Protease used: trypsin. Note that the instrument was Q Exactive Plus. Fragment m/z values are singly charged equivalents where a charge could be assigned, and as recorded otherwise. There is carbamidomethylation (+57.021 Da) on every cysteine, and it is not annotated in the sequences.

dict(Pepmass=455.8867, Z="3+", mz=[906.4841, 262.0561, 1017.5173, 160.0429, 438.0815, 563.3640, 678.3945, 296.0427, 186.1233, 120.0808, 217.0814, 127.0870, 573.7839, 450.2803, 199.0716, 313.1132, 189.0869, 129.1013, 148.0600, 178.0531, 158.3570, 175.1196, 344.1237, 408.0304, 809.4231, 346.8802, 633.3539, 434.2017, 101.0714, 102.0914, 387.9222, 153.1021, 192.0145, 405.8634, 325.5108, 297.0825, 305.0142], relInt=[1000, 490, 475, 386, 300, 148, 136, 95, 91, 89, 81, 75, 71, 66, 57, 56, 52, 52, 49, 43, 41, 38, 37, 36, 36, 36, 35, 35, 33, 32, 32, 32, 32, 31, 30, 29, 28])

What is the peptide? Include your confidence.
GGSEEPMDLFKR, 0.99

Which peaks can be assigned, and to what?
* 120.0808 = imm. F
* 175.1196 = y1
* 189.0869 = int SE-CO
* 199.0716 = int SE-H2O
* 217.0814 = int SE
* 313.1132 = b4-H2O
* 344.1237 = int PMD
* 450.2803 = y3
* 563.3640 = y4
* 573.7839 = y9-H2O++
* 678.3945 = y5
* 809.4231 = y6
* 906.4841 = y7
* 1017.5173 = y8-H2O

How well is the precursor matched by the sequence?
Expected m/z 455.8871; deviation -0.9 ppm.

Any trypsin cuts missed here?
The sequence shows 1: after K11.

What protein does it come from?
Oligopeptidase A (prlC, P27298), residues 650 to 661.